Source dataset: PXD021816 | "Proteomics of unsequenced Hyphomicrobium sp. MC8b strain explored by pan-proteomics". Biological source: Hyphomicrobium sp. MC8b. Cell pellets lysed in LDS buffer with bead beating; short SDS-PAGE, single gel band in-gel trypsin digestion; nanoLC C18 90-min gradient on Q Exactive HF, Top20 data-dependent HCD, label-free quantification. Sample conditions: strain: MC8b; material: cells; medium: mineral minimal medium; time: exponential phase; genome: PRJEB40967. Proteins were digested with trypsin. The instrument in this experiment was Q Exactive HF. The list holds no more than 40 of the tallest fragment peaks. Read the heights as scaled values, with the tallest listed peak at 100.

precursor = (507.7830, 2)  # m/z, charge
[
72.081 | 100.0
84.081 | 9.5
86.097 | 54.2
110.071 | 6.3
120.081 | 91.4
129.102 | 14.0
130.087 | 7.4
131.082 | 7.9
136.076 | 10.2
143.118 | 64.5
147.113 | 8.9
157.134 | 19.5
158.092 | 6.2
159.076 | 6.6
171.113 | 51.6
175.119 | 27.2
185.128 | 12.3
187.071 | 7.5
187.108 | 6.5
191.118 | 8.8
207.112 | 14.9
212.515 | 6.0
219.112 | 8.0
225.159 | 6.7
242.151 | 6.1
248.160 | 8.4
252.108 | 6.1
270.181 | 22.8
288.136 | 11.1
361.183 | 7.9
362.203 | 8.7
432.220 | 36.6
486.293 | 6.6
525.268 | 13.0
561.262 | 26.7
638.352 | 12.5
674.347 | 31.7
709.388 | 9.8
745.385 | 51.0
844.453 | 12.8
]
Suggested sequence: GLVALEAGER
Estimated probability: 0.99
Modified residues: none | Molecular formula: C43H75N13O15 | Mass error: +0.9 ppm | Matched intensity: 64% | Backbone bonds with an ion: 7 of 9 | Protein match: Oxygen sensor histidine kinase NreB (SAMN04488557_2191, A0A1I7NH79) | Order not shown by the fragments: G1-L2, G8-E9
Fragment matches: y1 (175.119), y3 (361.183), y4 (432.220), y5 (561.262), y6 (674.347), y7 (745.385), y8 (844.453), b2 (171.113), b3 (270.181), y1-NH3 (158.092), a2 (143.118), AL-CO internal (157.134), AL internal (185.128), GE internal (187.071), immonium V (72.081), immonium L/I (86.097)
Probable co-eluting peptide: ASFALYNTK (2+, m/z 507.77): y1 (147.113), b2 (159.076), y2 (248.160), y3 (362.203), y4 (525.268), y5 (638.352), y6 (709.388)